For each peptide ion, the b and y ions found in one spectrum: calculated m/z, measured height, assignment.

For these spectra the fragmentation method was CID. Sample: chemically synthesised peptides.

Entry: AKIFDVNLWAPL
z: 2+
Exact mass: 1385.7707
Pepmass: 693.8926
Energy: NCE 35
mz | Int. | annotation
:-: | :-: | :-:
229.155 | 39 | y2
300.192 | 14 | y3
460.292 | 4 | b4
486.271 | 6 | y4
544.300 | 3 | b9^2
575.319 | 4 | b5
579.819 | 8 | b10^2
599.355 | 5 | y5
628.345 | 35 | b11^2
658.374 | 4 | y11^2
674.387 | 22 | b6
713.398 | 7 | y6
788.430 | 4 | b7
812.466 | 2 | y7
901.514 | 11 | b8
927.493 | 2 | y8
1074.562 | 2 | y9
1087.594 | 31 | b9
1158.631 | 100 | b10
1187.646 | 3 | y10

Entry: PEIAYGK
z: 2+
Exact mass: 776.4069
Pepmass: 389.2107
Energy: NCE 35
mz | Int. | annotation
:-: | :-: | :-:
147.113 | 4 | y1
204.134 | 6 | y2
227.103 | 41 | b2
340.187 | 10 | b3
340.684 | 3 | y6^2
367.198 | 12 | y3
411.224 | 5 | b4
438.235 | 25 | y4
551.319 | 100 | y5
574.287 | 5 | b5
631.309 | 3 | b6
680.361 | 35 | y6

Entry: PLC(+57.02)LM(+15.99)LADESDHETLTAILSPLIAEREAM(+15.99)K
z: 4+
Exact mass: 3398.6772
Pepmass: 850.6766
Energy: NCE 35
mz | Int. | annotation
:-: | :-: | :-:
294.148 | 3 | y2
325.668 | 3 | y5^2
359.530 | 1 | y9^3
365.185 | 4 | y3
371.175 | 9 | b3
425.708 | 3 | y7^2
482.250 | 4 | y8^2
484.259 | 7 | b4
494.228 | 3 | y4
496.281 | 1 | y13^3
538.792 | 3 | y9^2
553.643 | 3 | y15^3
587.318 | 9 | y10^2
625.020 | 3 | y17^3
630.834 | 8 | y11^2
631.294 | 13 | b5
650.329 | 8 | y5
668.034 | 1 | y18^3
687.376 | 9 | y12^2
699.805 | 5 | b12^2
744.378 | 21 | b6
752.063 | 9 | y20^3
764.326 | 21 | b13^2
779.372 | 75 | y6
779.437 | 16 | y14^2
781.074 | 16 | y21^3
815.415 | 28 | b7
824.088 | 26 | y22^3
829.961 | 68 | y15^2
862.430 | 7 | y23^3
871.392 | 8 | b15^2
886.503 | 41 | y16^2
921.916 | 11 | b16^2
923.804 | 33 | y25^3
930.442 | 12 | b8
937.027 | 12 | y17^2
957.435 | 9 | b17^2
963.493 | 8 | y8
969.493 | 7 | b26^3
972.816 | 49 | y26^3
1001.548 | 20 | y18^2
1010.510 | 24 | y27^3
1012.507 | 11 | b27^3
1013.977 | 24 | b18^2
1036.186 | 7 | b28^3
1059.485 | 24 | b9
1063.854 | 100 | y28^3
1070.078 | 9 | y19^2
1070.519 | 14 | b19^2
1076.577 | 7 | y9
1085.198 | 4 | b29^3
1101.549 | 9 | y29^3
1114.035 | 5 | b20^2
1127.591 | 3 | y20^2
1146.517 | 9 | b10
1162.561 | 14 | b21^2
1171.107 | 12 | y21^2
1173.630 | 13 | y10
1219.103 | 4 | b22^2
1235.628 | 3 | y22^2
1260.662 | 4 | y11
1261.544 | 9 | b11
1275.645 | 1 | b23^2
1293.142 | 3 | y23^2
1328.660 | 4 | y24^2
1373.746 | 3 | y12
1375.685 | 1 | b25^2
1385.202 | 3 | y25^2
1458.720 | 3 | y26^2

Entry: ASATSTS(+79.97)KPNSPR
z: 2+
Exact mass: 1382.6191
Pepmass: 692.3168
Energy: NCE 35
mz | Int. | annotation
:-: | :-: | :-:
272.172 | 18 | y2
331.161 | 12 | b4
359.204 | 7 | y3
418.193 | 2 | b5
473.247 | 4 | y4
483.724 | 9 | y8^2
519.241 | 8 | b6
527.240 | 7 | y9^2
556.735 | 3 | b11^2
570.299 | 100 | y5
577.764 | 29 | y10^2
605.261 | 7 | b12^2
613.282 | 45 | y11^2
656.798 | 17 | y12^2
698.394 | 31 | y6
814.334 | 8 | b8
865.393 | 10 | y7
966.440 | 5 | y8
1025.430 | 1 | b10
1053.472 | 8 | y9
1112.462 | 6 | b11

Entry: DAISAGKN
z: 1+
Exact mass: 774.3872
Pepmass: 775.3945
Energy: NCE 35
mz | Int. | annotation
:-: | :-: | :-:
261.156 | 18 | y2
300.155 | 18 | b3
318.177 | 51 | y3
387.187 | 14 | b4
389.214 | 42 | y4
458.225 | 43 | b5
476.246 | 77 | y5
515.246 | 88 | b6
589.330 | 71 | y6
643.341 | 74 | b7
660.367 | 100 | y7

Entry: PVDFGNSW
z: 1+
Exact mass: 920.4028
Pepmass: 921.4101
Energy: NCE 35
mz | Int. | annotation
:-: | :-: | :-:
292.129 | 2 | y2
312.155 | 25 | b3
406.172 | 18 | y3
459.224 | 35 | b4
463.194 | 3 | y4
516.245 | 23 | b5
610.262 | 38 | y5
630.288 | 66 | b6
717.320 | 100 | b7
725.289 | 29 | y6
824.357 | 5 | y7

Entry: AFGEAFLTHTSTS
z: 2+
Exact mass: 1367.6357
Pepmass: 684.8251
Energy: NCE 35
mz | Int. | annotation
:-: | :-: | :-:
207.098 | 3 | y2
219.113 | 4 | b2
276.134 | 9 | b3
294.130 | 3 | y3
395.177 | 3 | y4
405.177 | 9 | b4
476.214 | 10 | b5
482.740 | 3 | y9^2
532.236 | 24 | y5
538.264 | 7 | b10^2
547.262 | 3 | y10^2
575.772 | 9 | y11^2
581.780 | 21 | b11^2
623.282 | 100 | b6
632.304 | 28 | b12^2
633.284 | 37 | y6
649.307 | 15 | y12^2
736.366 | 18 | b7
746.368 | 34 | y7
837.414 | 12 | b8
893.436 | 35 | y8
964.473 | 24 | y9
974.473 | 15 | b9
1075.521 | 15 | b10
1093.516 | 3 | y10
1150.537 | 18 | y11
1162.553 | 26 | b11

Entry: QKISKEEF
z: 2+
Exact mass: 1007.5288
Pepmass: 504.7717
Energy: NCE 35
mz | Int. | annotation
:-: | :-: | :-:
166.086 | 21 | y1
257.161 | 12 | b2
276.637 | 33 | y4^2
295.129 | 5 | y2
357.711 | 7 | b6^2
370.245 | 35 | b3
422.232 | 81 | b7^2
424.171 | 7 | y3
440.742 | 14 | y7^2
457.277 | 16 | b4
552.266 | 12 | y4
585.372 | 16 | b5
639.298 | 60 | y5
714.414 | 19 | b6
752.383 | 93 | y6
843.457 | 21 | b7
880.477 | 100 | y7

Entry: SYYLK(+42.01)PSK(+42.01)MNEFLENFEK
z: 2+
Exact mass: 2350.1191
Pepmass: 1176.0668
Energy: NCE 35
mz | Int. | annotation
:-: | :-: | :-:
414.166 | 5 | b3
423.224 | 5 | y3
527.250 | 8 | b4
537.267 | 4 | y4
648.818 | 1 | b10^2
666.309 | 4 | y5
697.356 | 18 | b5
779.393 | 4 | y6
827.893 | 6 | y13^2
843.416 | 4 | b13^2
881.440 | 2 | b7
912.945 | 14 | y14^2
926.462 | 6 | y7
969.487 | 5 | y15^2
1038.493 | 2 | b16^2
1051.546 | 22 | b8
1055.504 | 3 | y8
1132.551 | 11 | y17^2
1300.588 | 14 | y10
1425.672 | 3 | b11
1470.693 | 4 | y11
1557.725 | 5 | y12
1572.740 | 3 | b12
1654.778 | 100 | y13
1685.824 | 3 | b13
1814.867 | 3 | b14
1824.884 | 5 | y14
1928.910 | 2 | b15

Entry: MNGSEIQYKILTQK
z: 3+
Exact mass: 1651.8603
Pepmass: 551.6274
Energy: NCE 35
mz | Int. | annotation
:-: | :-: | :-:
246.091 | 8 | b2
303.112 | 1 | b3
365.745 | 1 | y6^2
376.219 | 2 | y3
447.276 | 2 | y7^2
489.303 | 2 | y4
511.306 | 3 | y8^2
519.187 | 2 | b5
526.247 | 2 | b9^2
567.848 | 11 | y9^2
602.387 | 2 | y5
632.271 | 17 | b6
675.885 | 11 | y11^2
704.396 | 100 | y12^2
753.885 | 11 | b13^2
761.417 | 86 | y13^2

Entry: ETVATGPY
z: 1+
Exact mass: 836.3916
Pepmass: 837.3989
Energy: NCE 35
mz | Int. | annotation
:-: | :-: | :-:
279.134 | 72 | y2
330.166 | 3 | b3
336.155 | 46 | y3
401.203 | 4 | b4
437.203 | 82 | y4
502.251 | 43 | b5
508.240 | 100 | y5
559.272 | 70 | b6
607.309 | 46 | y6
656.325 | 6 | b7
708.356 | 4 | y7

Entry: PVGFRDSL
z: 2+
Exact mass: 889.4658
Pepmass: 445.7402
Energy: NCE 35
mz | Int. | annotation
:-: | :-: | :-:
197.128 | 20 | b2
219.134 | 2 | y2
254.150 | 2 | b3
336.677 | 6 | b6^2
380.193 | 4 | b7^2
397.214 | 2 | y7^2
401.218 | 2 | b4
490.262 | 3 | y4
637.330 | 3 | y5
672.346 | 3 | b6
694.352 | 100 | y6
759.378 | 2 | b7
793.420 | 10 | y7

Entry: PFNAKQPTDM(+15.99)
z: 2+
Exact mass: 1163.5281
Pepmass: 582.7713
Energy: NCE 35
mz | Int. | annotation
:-: | :-: | :-:
166.053 | 6 | y1
245.128 | 33 | b2
281.080 | 13 | y2
359.171 | 24 | b3
368.171 | 1 | y6^2
382.128 | 4 | y3
392.211 | 1 | b7^2
403.689 | 2 | y7^2
430.208 | 24 | b4
442.735 | 3 | b8^2
460.711 | 8 | y8^2
479.181 | 100 | y4
500.248 | 43 | b9^2
534.245 | 8 | y9^2
558.303 | 28 | b5
607.239 | 21 | y5
686.362 | 41 | b6
735.334 | 35 | y6
783.415 | 2 | b7
806.371 | 30 | y7
884.462 | 13 | b8
920.414 | 91 | y8
999.489 | 21 | b9
1067.483 | 11 | y9